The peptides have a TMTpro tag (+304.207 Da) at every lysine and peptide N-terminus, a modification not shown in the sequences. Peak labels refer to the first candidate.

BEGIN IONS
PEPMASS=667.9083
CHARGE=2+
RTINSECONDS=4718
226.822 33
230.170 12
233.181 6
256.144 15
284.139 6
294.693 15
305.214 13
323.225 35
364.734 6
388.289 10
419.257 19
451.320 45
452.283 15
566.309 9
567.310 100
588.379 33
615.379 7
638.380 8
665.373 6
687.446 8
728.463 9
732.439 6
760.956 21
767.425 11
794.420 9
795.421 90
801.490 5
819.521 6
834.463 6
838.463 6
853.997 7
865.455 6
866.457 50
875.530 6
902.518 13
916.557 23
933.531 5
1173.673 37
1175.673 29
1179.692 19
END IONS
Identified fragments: 916.557 y8, 419.257 b1 +N, 615.379 b3 +PV, 728.463 b4 +I, 875.530 b5 +F, 305.214 tag ion
Putative peptide: NPVIFLTAR
Certainty: 90%
Close rivals: none close
Modifications: only the fixed ones; Elemental formula: C56[13C]7H104N14[15N]2O15; Monoisotopic mass: 1333.8043 Da; Mass error: -1.7 ppm; Share of listed intensity explained: 10%; Organism: Bdellovibrio bacteriovorus; Precursor neutral mass: 1333.802 Da

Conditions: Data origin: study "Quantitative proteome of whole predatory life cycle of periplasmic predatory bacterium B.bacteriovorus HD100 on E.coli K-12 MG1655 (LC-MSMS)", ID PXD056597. In terms of species, the sample is from Bdellovibrio bacteriovorus HD100. Sample details: strain: HD100 and K-12 MG1655; material: cell pellet; genotype: wild type; medium: Ca/HEPES buffer. Digestion: trypsin. For these measurements the instrument was Orbitrap Fusion Lumos.